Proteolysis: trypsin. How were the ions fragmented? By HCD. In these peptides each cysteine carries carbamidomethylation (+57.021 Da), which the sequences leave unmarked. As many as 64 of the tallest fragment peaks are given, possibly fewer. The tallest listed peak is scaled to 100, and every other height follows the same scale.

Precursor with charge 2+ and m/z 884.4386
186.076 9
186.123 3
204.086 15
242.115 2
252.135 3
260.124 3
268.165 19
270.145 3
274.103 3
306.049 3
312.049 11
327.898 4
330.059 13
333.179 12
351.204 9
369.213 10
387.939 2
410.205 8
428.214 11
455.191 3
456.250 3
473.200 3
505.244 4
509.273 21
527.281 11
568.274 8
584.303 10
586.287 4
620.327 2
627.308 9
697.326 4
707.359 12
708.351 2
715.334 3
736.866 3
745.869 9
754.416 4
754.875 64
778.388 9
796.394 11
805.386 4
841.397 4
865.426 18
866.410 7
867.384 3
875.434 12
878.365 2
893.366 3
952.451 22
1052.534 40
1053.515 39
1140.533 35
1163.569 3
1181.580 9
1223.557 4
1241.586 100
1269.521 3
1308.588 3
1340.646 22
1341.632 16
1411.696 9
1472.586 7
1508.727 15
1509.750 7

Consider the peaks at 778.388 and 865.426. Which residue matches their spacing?
The difference is 87.038, which corresponds to serine (S), residue mass 87.032.

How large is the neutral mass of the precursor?
1766.863 Da [(m/z − 1.00728) × 2].

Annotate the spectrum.
y3 +GEK: 333.179
y6 +SSL: 620.327
y7 +S: 707.359
y8 +A: 778.388
y9 +S: 865.426
y10 +S: 952.451
y11 +T: 1053.515
y12 +S: 1140.533
y13 +T: 1241.586
y14 +V: 1340.646
y15 +A: 1411.696
y16 +P: 1508.727
y16++: 754.875
y17++ +T: 805.386
b3 +TGT: 260.124
b5 +PA: 428.214
b6 +V: 527.281
y13-H2O: 1223.557
y16-H2O++: 745.869
y17-H2O++: 796.394
b3-H2O: 242.115
b5-H2O: 410.205
b6-H2O: 509.273
precursor-H2O++: 875.434
internal TPA-H2O: 252.135
internal PAV: 268.165
internal TPA: 270.145
internal TPAV: 369.213

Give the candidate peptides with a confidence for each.
TGTPAVTSTSSASSSLGEK
How sure: very high, 99%